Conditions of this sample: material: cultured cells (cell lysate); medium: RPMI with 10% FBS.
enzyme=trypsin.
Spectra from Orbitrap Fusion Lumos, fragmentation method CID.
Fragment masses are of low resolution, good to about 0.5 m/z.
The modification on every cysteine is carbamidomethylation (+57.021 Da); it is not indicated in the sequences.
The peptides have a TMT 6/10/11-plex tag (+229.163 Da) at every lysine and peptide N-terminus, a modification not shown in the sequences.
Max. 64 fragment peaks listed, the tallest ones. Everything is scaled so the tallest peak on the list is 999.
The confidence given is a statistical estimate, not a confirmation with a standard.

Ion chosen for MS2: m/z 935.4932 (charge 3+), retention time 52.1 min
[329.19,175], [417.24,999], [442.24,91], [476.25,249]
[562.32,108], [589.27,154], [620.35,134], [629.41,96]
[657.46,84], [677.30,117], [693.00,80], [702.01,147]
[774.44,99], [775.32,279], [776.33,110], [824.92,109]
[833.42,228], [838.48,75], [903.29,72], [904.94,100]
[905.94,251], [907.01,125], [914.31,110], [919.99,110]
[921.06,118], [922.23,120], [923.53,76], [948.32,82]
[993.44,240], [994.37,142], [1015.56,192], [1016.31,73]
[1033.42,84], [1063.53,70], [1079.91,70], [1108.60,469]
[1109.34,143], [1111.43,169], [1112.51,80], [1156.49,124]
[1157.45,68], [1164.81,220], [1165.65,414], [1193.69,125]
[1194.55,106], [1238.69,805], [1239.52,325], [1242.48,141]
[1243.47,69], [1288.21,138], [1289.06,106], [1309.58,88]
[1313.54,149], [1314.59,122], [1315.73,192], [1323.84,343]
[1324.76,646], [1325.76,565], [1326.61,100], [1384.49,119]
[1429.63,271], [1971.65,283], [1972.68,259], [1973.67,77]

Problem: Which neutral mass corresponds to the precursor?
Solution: It comes to 2803.458 Da, via (m/z − 1.00728) × 3.

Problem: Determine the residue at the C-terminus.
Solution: R, that is, arginine.

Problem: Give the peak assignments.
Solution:
y5(2+)	417.24
y19(2+)	1238.69
y17(2+)	1108.60
b5	775.32
b2 or y4	476.25
b7	993.44
y5	833.42
y18(2+) or b16(2+)	1164.81
b19(2+)	1315.73
y15(2+)	1015.56
b1	329.19
y7	1111.43
b3	589.27
y9	1313.54
b10-H2O(2+)	702.01
b7+i	994.37
y8 or b18(2+)	1242.48
b17(2+)	1193.69
b8	1156.49
y9+i	1314.59
y10	1384.49
y15(3+)	677.30
b5+i	776.33
b14-H2O(2+)	919.99
y12(2+)	824.92
y11(2+)	774.44
b9(2+)	629.41
y9(2+)	657.46
y6	948.32
y10(2+)	693.00
y7+i	1112.51
b13-H2O(2+)	838.48
y16(2+)	1079.91
b8+i	1157.45

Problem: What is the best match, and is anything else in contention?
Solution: VFIGEFAYTYAAMYDKGPFR (99%)

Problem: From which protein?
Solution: NAD(P)H dehydrogenase [quinone] 1 (NQO1, P15559), residues 120 to 139.